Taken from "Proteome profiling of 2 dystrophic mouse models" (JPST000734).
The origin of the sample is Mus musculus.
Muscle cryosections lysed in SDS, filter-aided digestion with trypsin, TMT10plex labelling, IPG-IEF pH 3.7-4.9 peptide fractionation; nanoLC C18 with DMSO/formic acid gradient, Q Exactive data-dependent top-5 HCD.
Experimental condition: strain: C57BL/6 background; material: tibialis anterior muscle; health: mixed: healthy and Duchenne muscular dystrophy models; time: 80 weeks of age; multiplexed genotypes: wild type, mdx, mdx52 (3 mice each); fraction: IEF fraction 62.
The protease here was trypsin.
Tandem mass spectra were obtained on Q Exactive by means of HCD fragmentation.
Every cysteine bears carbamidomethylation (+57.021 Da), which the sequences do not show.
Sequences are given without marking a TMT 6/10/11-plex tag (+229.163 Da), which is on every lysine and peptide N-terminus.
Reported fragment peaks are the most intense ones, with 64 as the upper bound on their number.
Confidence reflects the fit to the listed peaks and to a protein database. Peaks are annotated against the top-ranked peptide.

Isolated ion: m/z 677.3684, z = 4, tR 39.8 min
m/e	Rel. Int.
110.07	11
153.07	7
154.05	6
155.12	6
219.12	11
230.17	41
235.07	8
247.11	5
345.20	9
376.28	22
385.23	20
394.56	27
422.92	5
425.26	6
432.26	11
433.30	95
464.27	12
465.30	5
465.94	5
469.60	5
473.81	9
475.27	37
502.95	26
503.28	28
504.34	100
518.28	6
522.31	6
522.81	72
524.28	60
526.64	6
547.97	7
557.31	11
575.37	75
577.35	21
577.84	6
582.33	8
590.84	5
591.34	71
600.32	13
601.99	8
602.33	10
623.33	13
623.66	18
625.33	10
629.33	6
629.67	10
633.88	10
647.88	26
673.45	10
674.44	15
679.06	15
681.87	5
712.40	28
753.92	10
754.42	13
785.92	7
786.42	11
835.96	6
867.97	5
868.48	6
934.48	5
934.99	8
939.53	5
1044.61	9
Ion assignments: 376.28 = y1; 433.30 = y2; 504.34 = y3; 575.37 = y4; 674.44 = y5; 345.20 = b1; 465.30 = b4^2; 1044.61 = b5; 522.81 = b5^2; 591.34 = b6^2; 394.56 = b6^3; 647.88 = b7^2; 432.26 = b7^3; 712.40 = b8^2; 475.27 = b8^3; 785.92 = b9^2; 524.28 = b9^3; 557.31 = b10^3; 600.32 = b11^3; 629.33 = b12^3; 582.33 = b6-H2O^2; 934.48 = b12-H2O^2; 934.99 = b12-NH3^2; 219.12 = M(ox)V-CO internal; 235.07 = SM(ox) internal; 247.11 = M(ox)V internal; 110.07 = imm(H); 230.17 = intact tag; 629.67 = b12^3 iso1; 786.42 = b9^2 iso1
Ranking:
1. DLNKDHIEM(ox)VESM(ox)VAAGK | 0.99
Mods: oxidation on M9 and oxidation on M13 | Elemental formula: C107[13C]12H199N26[15N]3O37S2 | Mass error: +4.0 ppm | Share of listed intensity explained: 71% | Backbone bonds with an ion: 15 of 17 | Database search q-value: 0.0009 | Organism: Mus musculus | Observed mass: 2705.444 Da